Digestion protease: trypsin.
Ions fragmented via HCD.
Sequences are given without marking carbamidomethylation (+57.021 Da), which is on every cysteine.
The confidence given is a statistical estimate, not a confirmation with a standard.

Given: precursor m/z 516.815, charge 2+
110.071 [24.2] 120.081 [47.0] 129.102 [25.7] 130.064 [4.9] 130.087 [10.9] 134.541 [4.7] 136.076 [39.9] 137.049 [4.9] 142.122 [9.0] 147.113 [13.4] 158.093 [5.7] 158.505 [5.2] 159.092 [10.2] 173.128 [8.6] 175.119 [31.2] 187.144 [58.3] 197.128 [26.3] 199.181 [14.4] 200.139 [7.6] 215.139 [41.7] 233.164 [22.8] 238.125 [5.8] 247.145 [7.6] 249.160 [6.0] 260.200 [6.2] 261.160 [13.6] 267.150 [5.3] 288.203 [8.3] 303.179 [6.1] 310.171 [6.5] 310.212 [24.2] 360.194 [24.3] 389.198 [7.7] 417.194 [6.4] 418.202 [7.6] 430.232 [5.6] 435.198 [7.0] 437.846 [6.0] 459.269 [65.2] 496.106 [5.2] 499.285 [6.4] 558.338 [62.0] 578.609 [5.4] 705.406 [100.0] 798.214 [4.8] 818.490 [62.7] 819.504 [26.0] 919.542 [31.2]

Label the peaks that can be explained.
175.119 [y(1) +R], 303.179 [y(3) +AG], 360.194 [y(4) +G], 459.269 [y(5) +V], 558.338 [y(6) +V], 705.406 [y(7) +F], 818.490 [y(8) +I], 919.542 [y(9) +T], 215.139 [b(2) +IT], 158.093 [y(1)-NH3], 197.128 [b(2)-H2O], 310.212 [b(3)-H2O], 187.144 [a(2)], 233.164 [internal IF-CO], 247.145 [internal FV], 261.160 [internal IF], 120.081 [F immonium]

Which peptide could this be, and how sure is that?
ITIFVVGAGR
Chance of being right: 0.99

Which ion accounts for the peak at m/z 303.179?
The ion y(3) gives the peak at m/z 303.179; it corresponds to the last 3 residues (AGR), charge 1+.

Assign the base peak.
The peak at m/z 705.406 comes from y(7), that is, the last 7 residues (FVVGAGR), charge 1+.